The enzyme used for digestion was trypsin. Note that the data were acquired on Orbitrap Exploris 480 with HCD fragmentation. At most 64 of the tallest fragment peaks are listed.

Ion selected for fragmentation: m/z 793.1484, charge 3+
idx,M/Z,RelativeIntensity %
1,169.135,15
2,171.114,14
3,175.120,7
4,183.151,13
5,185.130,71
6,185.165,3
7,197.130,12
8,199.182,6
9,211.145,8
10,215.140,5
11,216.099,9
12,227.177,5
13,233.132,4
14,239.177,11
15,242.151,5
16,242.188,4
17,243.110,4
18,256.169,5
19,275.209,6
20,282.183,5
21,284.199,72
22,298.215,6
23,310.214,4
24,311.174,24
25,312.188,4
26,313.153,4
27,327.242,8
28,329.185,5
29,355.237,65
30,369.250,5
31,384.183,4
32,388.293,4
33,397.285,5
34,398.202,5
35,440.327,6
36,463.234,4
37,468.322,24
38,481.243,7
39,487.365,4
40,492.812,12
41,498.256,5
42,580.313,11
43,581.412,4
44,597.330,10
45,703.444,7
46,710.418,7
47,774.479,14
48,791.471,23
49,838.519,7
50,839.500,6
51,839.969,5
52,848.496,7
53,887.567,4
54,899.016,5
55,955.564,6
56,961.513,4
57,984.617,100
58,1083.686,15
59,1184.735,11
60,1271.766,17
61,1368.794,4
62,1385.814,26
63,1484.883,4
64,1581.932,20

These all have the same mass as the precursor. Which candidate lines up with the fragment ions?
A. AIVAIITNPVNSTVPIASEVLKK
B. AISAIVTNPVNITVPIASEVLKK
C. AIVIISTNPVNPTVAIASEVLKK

It is A, AIVAIITNPVNSTVPIASEVLKK. b and y ion matches: 23 for A, 11 for B and 9 for C.

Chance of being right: 0.99
Peak annotations: 275.209 -> y2 +KK; 388.293 -> y3 +L; 487.365 -> y4 +V; 703.444 -> y6 +SE; 774.479 -> y7 +A; 887.567 -> y8 +I; 984.617 -> y9 +P; 492.812 -> y9²⁺; 1083.686 -> y10 +V; 1184.735 -> y11 +T; 1271.766 -> y12 +S; 1385.814 -> y13 +N; 1484.883 -> y14 +V; 1581.932 -> y15 +P; 791.471 -> y15²⁺; 848.496 -> y16²⁺ +N; 899.016 -> y17²⁺ +T; 955.564 -> y18²⁺ +I; 185.130 -> b2 +AI; 284.199 -> b3 +V; 355.237 -> b4 +A; 468.322 -> b5 +I; 581.412 -> b6 +I; 1368.794 -> y13-NH3; 327.242 -> a4; 440.327 -> a5; 169.135 -> int(PV-CO); 171.114 -> int(VA); 183.151 -> int(PI-CO); 197.130 -> int(PV); 199.182 -> int(II-CO); 211.145 -> int(PI); 215.140 -> int(IT); 216.099 -> int(TN); 227.177 -> int(II); 242.188 -> int(LK); 282.183 -> int(PIA); 298.215 -> int(AII); 310.214 -> int(VPI); 311.174 -> int(NPV); 313.153 -> int(TNP); 329.185 -> int(ITN); 397.285 -> int(IVAI); 498.256 -> int(PIASE); 597.330 -> int(PIASEV)